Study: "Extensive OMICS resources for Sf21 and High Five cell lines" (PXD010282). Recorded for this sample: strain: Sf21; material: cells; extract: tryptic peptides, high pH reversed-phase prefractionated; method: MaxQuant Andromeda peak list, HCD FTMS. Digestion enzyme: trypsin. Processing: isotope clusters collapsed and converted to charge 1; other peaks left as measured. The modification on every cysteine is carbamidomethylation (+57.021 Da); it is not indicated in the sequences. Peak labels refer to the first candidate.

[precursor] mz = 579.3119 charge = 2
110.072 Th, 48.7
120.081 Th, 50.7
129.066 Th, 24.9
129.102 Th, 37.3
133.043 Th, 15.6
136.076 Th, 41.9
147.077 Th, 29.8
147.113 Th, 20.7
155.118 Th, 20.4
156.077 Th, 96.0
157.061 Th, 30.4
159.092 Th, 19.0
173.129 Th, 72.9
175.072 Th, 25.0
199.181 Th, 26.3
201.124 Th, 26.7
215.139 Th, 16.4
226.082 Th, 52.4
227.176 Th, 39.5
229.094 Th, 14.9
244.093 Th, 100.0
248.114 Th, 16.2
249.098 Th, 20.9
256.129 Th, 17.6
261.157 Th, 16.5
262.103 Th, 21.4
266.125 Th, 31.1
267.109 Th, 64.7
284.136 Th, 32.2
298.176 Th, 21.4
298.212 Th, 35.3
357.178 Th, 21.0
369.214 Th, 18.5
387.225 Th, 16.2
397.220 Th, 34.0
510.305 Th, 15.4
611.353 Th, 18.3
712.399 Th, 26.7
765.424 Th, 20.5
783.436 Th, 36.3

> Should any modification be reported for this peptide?
None to report.

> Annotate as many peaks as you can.
156.077 [y1 +H], 284.136 [y2 +Q], 397.220 [y3 +L], 510.305 [y4 +L], 611.353 [y5 +T], 712.399 [y6 +T], 783.436 [y7 +A], 175.072 [b2 +SS], 262.103 [b3 +S], 266.125 [y2-18], 267.109 [y2-17], 765.424 [y7-18], 157.061 [b2-18], 244.093 [b3-18], 357.178 [b4-18], 147.077 [a2], 173.129 [internal-SI-28], 199.181 [internal-LL-28], 201.124 [internal-SI], 215.139 [internal-TL], 227.176 [internal-LL], 387.225 [internal-IATT], 110.072 [imm. H]

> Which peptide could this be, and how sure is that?
SSSIATTLLQH, probability 99%

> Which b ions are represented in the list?
b2 and b3.

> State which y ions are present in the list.
y1, y2, y3, y4, y5, y6 and y7.

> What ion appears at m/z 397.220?
The peak at m/z 397.220 comes from y3, that is, the last 3 residues (LQH), charge 1+.

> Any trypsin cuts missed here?
Missed cleavages: none.